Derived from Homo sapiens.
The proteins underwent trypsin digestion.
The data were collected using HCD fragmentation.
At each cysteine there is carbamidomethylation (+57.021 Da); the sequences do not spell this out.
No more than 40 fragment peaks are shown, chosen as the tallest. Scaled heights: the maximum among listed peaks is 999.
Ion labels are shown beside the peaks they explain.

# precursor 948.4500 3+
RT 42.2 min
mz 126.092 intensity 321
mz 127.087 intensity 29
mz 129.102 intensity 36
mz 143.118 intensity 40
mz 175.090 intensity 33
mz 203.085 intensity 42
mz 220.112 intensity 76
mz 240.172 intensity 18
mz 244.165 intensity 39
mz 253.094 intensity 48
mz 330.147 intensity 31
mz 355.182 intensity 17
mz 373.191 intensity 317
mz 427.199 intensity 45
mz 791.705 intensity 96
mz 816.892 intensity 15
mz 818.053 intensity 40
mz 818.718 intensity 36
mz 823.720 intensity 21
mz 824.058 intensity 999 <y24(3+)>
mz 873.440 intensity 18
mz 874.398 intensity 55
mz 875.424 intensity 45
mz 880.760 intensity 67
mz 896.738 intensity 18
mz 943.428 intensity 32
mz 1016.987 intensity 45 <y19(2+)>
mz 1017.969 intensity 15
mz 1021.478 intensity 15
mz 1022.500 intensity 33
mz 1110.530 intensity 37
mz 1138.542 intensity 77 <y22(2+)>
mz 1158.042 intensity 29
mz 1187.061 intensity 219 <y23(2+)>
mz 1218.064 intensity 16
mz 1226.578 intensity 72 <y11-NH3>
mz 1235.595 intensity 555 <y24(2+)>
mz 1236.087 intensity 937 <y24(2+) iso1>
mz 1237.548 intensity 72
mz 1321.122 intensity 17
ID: (+43.01)-AMKPPGGESSNLFGSPEEATPSSRPNR - low; or AMK(+43.01)PPGGESSNLFGSPEEATPSSRPNR - very low
The doubt is over which residue is modified.
Precursor neutral mass: 2842.328 Da